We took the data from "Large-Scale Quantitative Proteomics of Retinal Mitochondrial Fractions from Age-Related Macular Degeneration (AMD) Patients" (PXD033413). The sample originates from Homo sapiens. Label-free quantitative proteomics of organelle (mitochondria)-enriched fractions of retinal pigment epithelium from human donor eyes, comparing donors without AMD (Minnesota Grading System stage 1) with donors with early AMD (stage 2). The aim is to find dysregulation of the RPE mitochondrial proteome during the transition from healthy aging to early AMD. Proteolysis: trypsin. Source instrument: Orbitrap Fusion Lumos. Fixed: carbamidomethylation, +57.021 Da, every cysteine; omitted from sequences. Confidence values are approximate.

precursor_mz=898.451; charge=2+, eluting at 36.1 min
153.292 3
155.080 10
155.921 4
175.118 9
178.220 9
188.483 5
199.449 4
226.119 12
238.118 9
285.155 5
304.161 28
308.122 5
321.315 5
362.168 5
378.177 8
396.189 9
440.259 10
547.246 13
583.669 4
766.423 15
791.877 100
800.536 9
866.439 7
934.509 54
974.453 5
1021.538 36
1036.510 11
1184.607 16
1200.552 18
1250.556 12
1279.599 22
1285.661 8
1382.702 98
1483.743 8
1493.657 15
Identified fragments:
- 175.118: y1+ +R
- 440.259: y4+ +PAP
- 766.423: y7+ +PTQ
- 934.509: y9+ +PA
- 1021.538: y10+ +S
- 1184.607: y11+ +Y
- 1285.661: y12+ +T
- 1382.702: y13+ +P
- 1483.743: y14+ +T
- 155.080: b2+ +GP
- 226.119: b3+ +A
- 396.189: b5-H2O+
- 362.168: internal PTY
What it could be: {"GPASTPTYSPAPTQPAPR": 0.99}
Share of listed intensity explained: 49%
Backbone bonds with an ion: 11 of 17
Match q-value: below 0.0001
Measured neutral mass: 1794.887 Da
Order taken from the database: G1-P2, P10-A11, P12-Q14, P15-P17